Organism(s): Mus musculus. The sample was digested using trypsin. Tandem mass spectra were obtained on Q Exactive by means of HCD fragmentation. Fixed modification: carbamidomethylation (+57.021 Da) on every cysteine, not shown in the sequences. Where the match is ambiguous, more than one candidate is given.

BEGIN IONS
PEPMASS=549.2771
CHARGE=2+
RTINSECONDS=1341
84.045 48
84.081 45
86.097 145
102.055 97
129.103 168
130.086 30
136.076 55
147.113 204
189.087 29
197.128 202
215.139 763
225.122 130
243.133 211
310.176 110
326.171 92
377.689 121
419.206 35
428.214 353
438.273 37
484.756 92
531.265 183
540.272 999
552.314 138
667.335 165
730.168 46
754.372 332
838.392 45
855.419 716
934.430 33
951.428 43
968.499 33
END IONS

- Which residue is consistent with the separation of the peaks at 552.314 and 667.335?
  That is a gap of 115.021, so it matches aspartate (D) (residue mass 115.027).

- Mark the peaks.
  y1 147.11 | y2 310.18 | y3 438.27 | y4 552.31 | y5 667.34 | y6 754.37 | y6^2 377.69 | y7 855.42 | y7^2 428.21 | y8 968.50 | y8^2 484.76 | b2 243.13 | y1-H2O 129.10 | y1-NH3 130.09 | y7-NH3 838.39 | y7-H2O^2 419.21 | b2-H2O 225.12 | b3-H2O 326.17 | a1 102.06 | a2 215.14 | parent-H2O^2 540.27 | int. TS 189.09 | immonium E-H2O 84.05 | immonium K-NH3 84.08 | immonium L/I 86.10 | immonium Y 136.08

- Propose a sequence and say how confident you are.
  ELTSDNKYK [very strong]

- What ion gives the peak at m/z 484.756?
  At m/z 484.756: y8^2, corresponding to the last 8 residues (LTSDNKYK), charge 2+.